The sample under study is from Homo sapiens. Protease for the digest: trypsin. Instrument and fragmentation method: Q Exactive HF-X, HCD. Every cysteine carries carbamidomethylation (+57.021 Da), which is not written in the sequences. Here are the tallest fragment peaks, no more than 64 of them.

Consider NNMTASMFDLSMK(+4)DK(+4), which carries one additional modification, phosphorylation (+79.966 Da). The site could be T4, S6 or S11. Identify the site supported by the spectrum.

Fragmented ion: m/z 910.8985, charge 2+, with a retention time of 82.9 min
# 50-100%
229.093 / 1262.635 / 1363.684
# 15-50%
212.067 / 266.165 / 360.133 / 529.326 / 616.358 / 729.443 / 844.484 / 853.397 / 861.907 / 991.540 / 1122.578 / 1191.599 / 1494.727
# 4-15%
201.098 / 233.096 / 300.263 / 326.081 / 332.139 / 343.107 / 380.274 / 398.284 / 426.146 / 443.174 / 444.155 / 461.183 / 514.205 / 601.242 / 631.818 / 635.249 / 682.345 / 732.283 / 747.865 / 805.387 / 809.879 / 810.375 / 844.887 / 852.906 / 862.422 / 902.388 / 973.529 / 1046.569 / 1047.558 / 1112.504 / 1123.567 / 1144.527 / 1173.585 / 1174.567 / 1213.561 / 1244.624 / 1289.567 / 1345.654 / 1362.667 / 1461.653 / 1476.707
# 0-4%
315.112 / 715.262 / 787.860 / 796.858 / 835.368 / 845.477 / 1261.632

With the modification on S6 there is a fit to b4 at 461.183 and y10 at 1289.567; with it on T4 there is not. Looking at y5 at 616.358, y6 at 729.443 and y8 at 991.540, the match is with S6, not with S11. Position of the modification: S6. Written out: NNMTAS(ph)MFDLSMK(+4)DK(+4).

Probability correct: 0.99
Fragment ions: y2 at 266.165; y3 at 398.284; y4 at 529.326; y5 at 616.358; y6 at 729.443; y8 at 991.540; y9 at 1122.578; y10 at 1289.567; y12 at 1461.653; y13++ at 796.858; b2 at 229.093; b3 at 360.133; b4 at 461.183; y3-H2O at 380.274; y8-H2O at 973.529; y10-H3PO4 at 1191.599; y11-H3PO4 at 1262.635; y11-H3PO4++ at 631.818; y12-H3PO4 at 1363.684; y12-H3PO4++ at 682.345; y13-H3PO4 at 1494.727; y13-H3PO4++ at 747.865; b2-NH3 at 212.067; b3-NH3 at 343.107; b4-H2O at 443.174; b4-NH3 at 444.155; b5-H2O at 514.205; b6-H3PO4 at 601.242; b7-H3PO4 at 732.283; a2 at 201.098; a3 at 332.139; precursor-H3PO4++ at 861.907; precursor-NH3++ at 902.388; internal MT at 233.096